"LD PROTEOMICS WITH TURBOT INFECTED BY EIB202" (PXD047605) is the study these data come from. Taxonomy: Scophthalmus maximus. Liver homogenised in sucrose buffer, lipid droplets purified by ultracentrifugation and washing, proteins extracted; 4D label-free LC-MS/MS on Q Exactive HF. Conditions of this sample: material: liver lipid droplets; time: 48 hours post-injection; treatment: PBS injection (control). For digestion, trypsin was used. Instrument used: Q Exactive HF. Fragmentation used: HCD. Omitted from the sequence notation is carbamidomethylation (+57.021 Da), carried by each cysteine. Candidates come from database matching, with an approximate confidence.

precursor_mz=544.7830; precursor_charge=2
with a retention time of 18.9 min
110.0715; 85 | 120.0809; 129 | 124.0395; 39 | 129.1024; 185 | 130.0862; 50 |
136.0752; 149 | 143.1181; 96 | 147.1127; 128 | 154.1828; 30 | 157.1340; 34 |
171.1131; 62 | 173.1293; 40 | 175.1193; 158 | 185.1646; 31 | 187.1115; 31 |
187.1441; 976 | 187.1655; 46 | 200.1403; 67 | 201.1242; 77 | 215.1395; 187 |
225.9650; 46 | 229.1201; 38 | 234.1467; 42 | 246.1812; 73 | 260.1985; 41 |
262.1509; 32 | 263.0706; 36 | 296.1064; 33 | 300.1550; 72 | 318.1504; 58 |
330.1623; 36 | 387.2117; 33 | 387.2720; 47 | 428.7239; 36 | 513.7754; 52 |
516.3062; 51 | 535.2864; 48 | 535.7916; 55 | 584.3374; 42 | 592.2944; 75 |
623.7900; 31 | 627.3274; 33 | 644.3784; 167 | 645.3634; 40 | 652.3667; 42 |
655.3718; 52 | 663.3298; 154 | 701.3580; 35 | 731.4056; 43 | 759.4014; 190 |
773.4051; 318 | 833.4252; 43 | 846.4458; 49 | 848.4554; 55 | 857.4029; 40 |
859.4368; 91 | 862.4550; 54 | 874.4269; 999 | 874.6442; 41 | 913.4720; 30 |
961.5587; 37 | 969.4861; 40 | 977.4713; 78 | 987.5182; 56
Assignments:
m/z 175.1193: y1
m/z 387.2720: y3
m/z 644.3784: y5
m/z 759.4014: y6
m/z 874.4269: y7
m/z 987.5182: y8
m/z 215.1395: b2
m/z 857.4029: y7-NH3
m/z 187.1441: a2
m/z 201.1242: int(LD-CO)
m/z 229.1201: int(LD)
Call: TLDDQELVR (moderate, 80%); or TIDDQELVR (very weak, 15%)